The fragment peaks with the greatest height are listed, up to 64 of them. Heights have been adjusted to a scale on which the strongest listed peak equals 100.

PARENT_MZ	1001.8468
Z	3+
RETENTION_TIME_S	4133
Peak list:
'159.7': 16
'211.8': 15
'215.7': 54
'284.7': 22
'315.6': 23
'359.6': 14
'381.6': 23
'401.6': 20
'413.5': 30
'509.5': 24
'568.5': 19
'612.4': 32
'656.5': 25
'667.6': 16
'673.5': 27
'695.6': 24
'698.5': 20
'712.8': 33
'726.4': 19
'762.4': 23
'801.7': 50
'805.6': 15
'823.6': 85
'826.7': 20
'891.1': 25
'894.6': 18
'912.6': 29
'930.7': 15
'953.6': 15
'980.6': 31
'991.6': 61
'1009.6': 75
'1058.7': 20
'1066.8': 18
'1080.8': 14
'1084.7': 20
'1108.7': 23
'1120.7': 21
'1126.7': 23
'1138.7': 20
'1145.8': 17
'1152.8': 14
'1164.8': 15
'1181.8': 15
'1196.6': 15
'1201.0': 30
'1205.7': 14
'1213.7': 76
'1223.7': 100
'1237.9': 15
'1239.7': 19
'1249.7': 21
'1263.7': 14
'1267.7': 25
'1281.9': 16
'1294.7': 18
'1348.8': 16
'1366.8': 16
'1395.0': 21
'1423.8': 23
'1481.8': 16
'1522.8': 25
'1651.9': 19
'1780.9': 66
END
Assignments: 1126.7 [y9], 1223.7 [y10 +P], 612.4 [y10++], 1481.8 [y12 +EE], 673.5 [b5], 801.7 [b6 +K], 401.6 [b6++], 1084.7 [b8 +PW], 1213.7 [b9 +E], 1423.8 [b11 +PL], 712.8 [b11++], 1522.8 [b12 +V], 762.4 [b12++], 1651.9 [b13 +E], 826.7 [b13++], 1780.9 [b14 +E], 891.1 [b14++], 698.5 [y5-NH3], 1108.7 [y9-H2O], 1205.7 [y10-H2O], 1196.6 [b9-NH3], 930.7 [b15-H2O++ or b22+++]
Match: KMVQWKPWEPLVEEPPADQWKWPV
Posterior probability: 0.99
PTMs: none
Calculated monoisotopic mass: 3002.5153 Da
Precursor mass error: +1.1 ppm
Bonds covered: 9 of 23
From protein: NADH dehydrogenase [ubiquinone] 1 alpha subcomplex subunit 5 (NDUFA5, A0A6J0UHS9)
Observed mass: 3002.519 Da
Order not fixed by the main ion series: K1-W5, P7-W8, P10-L11, P16-V24

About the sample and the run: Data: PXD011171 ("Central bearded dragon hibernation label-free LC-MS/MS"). The sample derives from Pogona vitticeps. Enzyme used for proteolysis: trypsin. The instrument used was Orbitrap Fusion Lumos. Fragment masses are of low resolution, good to about 0.5 m/z.